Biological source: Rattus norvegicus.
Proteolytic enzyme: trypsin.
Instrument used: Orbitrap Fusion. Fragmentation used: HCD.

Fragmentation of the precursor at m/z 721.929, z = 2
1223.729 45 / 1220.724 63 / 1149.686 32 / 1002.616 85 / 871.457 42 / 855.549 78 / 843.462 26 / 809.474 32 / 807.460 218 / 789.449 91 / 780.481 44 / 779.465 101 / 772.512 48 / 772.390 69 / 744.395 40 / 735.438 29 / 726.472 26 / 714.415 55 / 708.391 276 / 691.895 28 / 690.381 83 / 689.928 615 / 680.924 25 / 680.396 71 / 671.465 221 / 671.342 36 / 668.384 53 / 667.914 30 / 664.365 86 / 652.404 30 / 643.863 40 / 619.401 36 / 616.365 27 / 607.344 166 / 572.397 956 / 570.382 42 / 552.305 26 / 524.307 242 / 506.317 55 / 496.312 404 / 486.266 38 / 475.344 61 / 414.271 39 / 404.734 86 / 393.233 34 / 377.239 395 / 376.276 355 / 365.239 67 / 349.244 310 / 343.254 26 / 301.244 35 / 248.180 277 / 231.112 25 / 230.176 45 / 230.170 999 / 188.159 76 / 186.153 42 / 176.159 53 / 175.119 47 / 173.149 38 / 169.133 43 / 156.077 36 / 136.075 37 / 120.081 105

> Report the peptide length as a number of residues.
It contains 8 residues.

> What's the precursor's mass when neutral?
Take the m/z, subtract 1.00728, multiply what remains by 2, and you get 1441.843 Da.

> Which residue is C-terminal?
That is lysine (K).

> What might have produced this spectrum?
* (+229.16)-FFM(+15.99)TVPVK(+229.16)	99%

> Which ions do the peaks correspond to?
230.170 -> intact tag | 572.397 -> y3 | 689.928 -> precursor-64(2+) | 496.312 -> a2 | 377.239 -> b1 | 376.276 -> y1 | 349.244 -> a1 | 708.391 -> b4-64 | 524.307 -> b2 | 671.465 -> y4 | 807.460 -> b5-64 | 607.344 -> b3-64 | 120.081 -> F immonium | 1002.616 -> y7-64 | 855.549 -> y6-64 | 772.390 -> b4 | 475.344 -> y2 | 772.512 -> y5 | 871.457 -> b5 | 744.395 -> a4 | 671.342 -> b3 | 843.462 -> a5

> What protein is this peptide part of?
Inactive dipeptidyl peptidase 10 (Dpp10, Q6Q629), residues 384 to 391; number of other genes with the same peptide: 1.

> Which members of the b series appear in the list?
b1, b2, b3, b4 and b5.

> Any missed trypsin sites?
No, none.